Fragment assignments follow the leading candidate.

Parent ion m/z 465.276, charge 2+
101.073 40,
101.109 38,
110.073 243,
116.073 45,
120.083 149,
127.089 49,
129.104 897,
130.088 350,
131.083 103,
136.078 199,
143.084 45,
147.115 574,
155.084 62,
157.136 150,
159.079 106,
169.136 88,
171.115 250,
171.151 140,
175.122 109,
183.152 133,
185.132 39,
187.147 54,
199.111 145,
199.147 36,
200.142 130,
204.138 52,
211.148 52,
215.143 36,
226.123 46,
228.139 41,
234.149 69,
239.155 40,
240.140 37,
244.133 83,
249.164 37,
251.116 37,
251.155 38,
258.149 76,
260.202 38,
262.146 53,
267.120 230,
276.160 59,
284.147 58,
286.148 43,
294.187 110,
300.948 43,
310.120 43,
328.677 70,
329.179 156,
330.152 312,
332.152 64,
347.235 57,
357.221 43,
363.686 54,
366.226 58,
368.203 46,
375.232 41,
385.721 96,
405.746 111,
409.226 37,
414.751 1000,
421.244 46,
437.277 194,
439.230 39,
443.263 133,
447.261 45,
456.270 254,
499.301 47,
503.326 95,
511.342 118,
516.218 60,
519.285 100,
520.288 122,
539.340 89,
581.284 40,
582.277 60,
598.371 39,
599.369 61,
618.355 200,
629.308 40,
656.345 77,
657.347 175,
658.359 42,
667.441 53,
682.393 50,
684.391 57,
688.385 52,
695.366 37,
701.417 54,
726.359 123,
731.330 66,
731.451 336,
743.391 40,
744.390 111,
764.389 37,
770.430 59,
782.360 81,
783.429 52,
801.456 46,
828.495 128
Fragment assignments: y_7^2+ (414.751) | y_1-H2O (129.104) | y_1 (147.115) | y_1-NH3 (130.088) | parent-H2O^2+ (456.270) | a_2 (171.115) | y_5 (618.355) | b_2 (199.111) | y_7 (828.495) | y_7-H2O^2+ (405.746) | b_3-H2O (294.187) | y_4 (503.326) | y_2-H2O (258.149) | y_2 (276.160) | y_6^2+ (366.226) | y_3-H2O (357.221) | y_3 (375.232) | imm K (101.109)
Leading candidate: TPLDKVEK (confidence 99%)
Mods: none | Formula: C41H72N10O14 | Theoretical neutral mass: 928.5229 Da | Explained intensity: 40% | Backbone bonds with an ion: 7 of 7 | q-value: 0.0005 | Taxon: Brochothrix thermosphacta | Stretches of unproven order: none

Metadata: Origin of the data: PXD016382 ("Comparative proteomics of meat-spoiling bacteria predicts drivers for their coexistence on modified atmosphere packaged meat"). Cells lysed in 8 M urea by bead beating, reduced (DTT), alkylated (chloroacetamide), trypsin digested, desalted; nanoLC C18 50 min gradient on Q Exactive HF-X, DDA, HCD, positive mode, label-free quantification. Sample conditions: material: bacterial cells; medium: meat simulation medium; time: exponential growth phase. Digestion: trypsin. Note that the data were acquired on Q Exactive HF-X with HCD fragmentation.